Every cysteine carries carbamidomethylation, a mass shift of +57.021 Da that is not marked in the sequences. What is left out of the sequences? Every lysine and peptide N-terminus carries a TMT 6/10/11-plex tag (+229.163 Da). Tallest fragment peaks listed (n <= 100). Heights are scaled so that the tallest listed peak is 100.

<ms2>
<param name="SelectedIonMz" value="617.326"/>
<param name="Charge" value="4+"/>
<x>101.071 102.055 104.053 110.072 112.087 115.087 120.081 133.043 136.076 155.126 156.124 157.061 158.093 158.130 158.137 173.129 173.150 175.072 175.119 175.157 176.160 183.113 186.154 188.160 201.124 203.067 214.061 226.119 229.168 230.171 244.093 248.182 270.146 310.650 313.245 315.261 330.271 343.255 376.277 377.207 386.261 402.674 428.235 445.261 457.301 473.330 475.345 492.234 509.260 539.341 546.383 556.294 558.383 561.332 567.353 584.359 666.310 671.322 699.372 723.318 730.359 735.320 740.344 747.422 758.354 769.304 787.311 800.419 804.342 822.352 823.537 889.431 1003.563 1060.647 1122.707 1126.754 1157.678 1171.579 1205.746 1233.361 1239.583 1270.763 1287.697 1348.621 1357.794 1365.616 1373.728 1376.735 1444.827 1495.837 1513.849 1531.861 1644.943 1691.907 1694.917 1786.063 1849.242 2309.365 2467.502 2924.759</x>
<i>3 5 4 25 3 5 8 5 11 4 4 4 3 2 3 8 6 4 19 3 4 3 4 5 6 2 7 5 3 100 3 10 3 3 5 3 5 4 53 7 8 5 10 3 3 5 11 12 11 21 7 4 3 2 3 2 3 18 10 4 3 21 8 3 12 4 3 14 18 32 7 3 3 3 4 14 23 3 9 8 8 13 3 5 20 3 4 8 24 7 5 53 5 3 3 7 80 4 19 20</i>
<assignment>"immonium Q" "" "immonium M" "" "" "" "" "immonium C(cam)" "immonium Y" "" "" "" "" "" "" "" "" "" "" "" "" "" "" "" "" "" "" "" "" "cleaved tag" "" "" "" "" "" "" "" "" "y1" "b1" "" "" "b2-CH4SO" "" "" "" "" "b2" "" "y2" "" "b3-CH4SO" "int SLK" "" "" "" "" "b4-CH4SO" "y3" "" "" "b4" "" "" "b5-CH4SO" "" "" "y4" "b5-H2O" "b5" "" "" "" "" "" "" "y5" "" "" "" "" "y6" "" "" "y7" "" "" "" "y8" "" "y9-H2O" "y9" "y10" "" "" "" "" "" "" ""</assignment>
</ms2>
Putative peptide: M[Oxidation]DQDSLSSSLKTCYK
Confidence in the match: 99%
Molecular formula: C96[13C]12H179N22[15N]3O35S2 | Calculated monoisotopic mass: 2465.2750 Da | Backbone bonds with an ion: 13 of 14 | Protein's organism: Homo sapiens | Residues the ladder does not order: Q3-D4

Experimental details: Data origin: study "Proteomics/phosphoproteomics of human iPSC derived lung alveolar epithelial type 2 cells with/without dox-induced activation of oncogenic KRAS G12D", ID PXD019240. Taxon: Homo sapiens. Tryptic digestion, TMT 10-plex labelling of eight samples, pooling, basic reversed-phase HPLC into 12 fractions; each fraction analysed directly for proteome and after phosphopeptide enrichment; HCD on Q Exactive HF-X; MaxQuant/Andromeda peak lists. Protease used: trypsin. Acquisition was done on Q Exactive HF-X. Fragment peaks have been charge-reduced to 1+ wherever their charge could be determined.